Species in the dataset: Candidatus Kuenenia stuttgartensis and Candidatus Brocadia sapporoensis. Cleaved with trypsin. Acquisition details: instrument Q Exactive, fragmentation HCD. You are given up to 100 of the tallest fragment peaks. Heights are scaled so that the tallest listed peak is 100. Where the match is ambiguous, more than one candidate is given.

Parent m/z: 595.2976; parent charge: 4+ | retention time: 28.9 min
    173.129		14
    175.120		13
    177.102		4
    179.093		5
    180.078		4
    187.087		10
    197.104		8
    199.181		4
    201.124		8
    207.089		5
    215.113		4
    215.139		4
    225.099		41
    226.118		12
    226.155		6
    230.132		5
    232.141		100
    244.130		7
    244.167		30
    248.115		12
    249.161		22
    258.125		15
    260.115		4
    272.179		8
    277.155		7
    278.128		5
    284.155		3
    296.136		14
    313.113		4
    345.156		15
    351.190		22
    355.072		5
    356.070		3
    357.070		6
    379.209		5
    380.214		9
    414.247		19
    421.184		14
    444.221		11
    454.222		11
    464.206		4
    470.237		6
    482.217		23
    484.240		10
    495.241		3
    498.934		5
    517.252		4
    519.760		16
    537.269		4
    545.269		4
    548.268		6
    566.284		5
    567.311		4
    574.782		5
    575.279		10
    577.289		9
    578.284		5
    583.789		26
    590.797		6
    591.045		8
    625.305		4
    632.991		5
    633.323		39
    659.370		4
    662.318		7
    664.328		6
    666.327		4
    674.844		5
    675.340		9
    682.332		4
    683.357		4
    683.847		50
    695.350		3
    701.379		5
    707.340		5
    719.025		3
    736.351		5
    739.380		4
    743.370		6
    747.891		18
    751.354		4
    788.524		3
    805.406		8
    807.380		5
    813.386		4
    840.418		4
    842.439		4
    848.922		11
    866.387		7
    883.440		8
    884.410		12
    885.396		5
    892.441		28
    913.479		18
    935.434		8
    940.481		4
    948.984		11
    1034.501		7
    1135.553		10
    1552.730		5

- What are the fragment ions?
  - 173.129: internal-IS-28
- 175.120: y1
- 197.104: a2
- 201.124: internal-IS
- 207.089: b2-18
- 215.113: y2-17
- 225.099: b2
- 230.132: internal-AW-28
- 232.141: y2
- 244.130: internal-DK
- 258.125: internal-AW
- 278.128: b3-18
- 296.136: b3
- 345.156: internal-SAW
- 351.190: y6(2+)
- 444.221: y4
- 454.222: a4
- 464.206: b4-18
- 470.237: internal-TRPD
- 482.217: b4
- 484.240: y8(2+)
- 498.934: y13(3+)
- 519.760: y9(2+)
- 537.269: y14(3+)
- 548.268: b10-18(2+)
- 566.284: y15(3+)
- 574.782: y10-18(2+)
- 575.279: y10-17(2+)
- 577.289: b5-18
- 583.789: y10(2+)
- 590.797: p-18(4+)
- 591.045: p-17(4+)
- 632.991: y17(3+)
- 633.323: y11(2+)
- 662.318: b12-17(2+)
- 664.328: b6-18
- 674.844: y12-18(2+)
- 675.340: y12-17(2+)
- 682.332: b6
- 683.357: y6-18
- 683.847: y12(2+)
- 739.380: y13-17(2+)
- 747.891: y13(2+)
- 751.354: b7-18
- 805.406: y14(2+)
- 813.386: y7-17
- 840.418: y15-17(2+)
- 848.922: y15(2+)
- 866.387: b8-18
- 883.440: y16-18(2+)
- 892.441: y16(2+)
- 948.984: y17(2+)

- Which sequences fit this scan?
  HSAWISSDKTVQAHETRPDGR, probability 99%

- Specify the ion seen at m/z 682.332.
  The peak at m/z 682.332 belongs to b6, i.e. the first 6 residues (HSAWIS), charge 1+.

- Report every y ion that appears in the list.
  y1, y2, y4, y6, y8, y9, y10, y11, y12, y13, y14, y15, y16 and y17.